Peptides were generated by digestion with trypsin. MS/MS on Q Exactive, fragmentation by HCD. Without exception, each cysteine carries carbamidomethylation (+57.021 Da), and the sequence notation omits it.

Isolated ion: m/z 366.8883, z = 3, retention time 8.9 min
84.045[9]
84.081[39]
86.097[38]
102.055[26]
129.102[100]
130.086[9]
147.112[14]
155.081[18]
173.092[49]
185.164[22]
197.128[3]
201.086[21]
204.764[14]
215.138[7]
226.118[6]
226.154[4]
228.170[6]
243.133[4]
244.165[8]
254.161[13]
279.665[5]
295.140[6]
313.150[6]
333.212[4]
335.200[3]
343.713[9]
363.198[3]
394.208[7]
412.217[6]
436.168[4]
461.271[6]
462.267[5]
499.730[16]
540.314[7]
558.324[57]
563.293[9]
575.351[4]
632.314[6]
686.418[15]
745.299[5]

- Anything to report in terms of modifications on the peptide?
  No, none to report.

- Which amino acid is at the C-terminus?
  K = lysine.

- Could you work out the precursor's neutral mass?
  Using (m/z − 1.00728) × 3, the mass is 1097.643 Da.

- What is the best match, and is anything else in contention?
  1) AELVKPGASVK	99%

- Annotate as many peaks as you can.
  Imm-E-H2O at 84.045 | Imm-K-NH3 at 84.081 | Imm-L/I at 86.097 | Imm-E at 102.055 | y1-H2O at 129.102 | y1-NH3 at 130.086 | y1 at 147.112 | a2 at 173.092 | b2 at 201.086 | internal-PGA at 226.118 | y2-H2O at 228.170 | y6++ at 279.665 | internal-PGAS at 313.150 | y3 at 333.212 | y7-NH3++ at 335.200 | y7++ at 343.713 | internal-PGASV at 412.217 | y5 at 461.271 | y6-H2O at 540.314 | y6 at 558.324 | y7 at 686.418

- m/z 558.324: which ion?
  m/z 558.324 corresponds to y6, i.e. the last 6 residues (PGASVK), charge 1+.

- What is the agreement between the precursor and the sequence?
  The theoretical value, m/z 366.8888, yields a relative error of -1.3 ppm.

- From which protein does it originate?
  Ig heavy chain V region 1-72 (Ighv1-72, P06328), residues 28 to 38 (not unique: other genes encoding it, 123).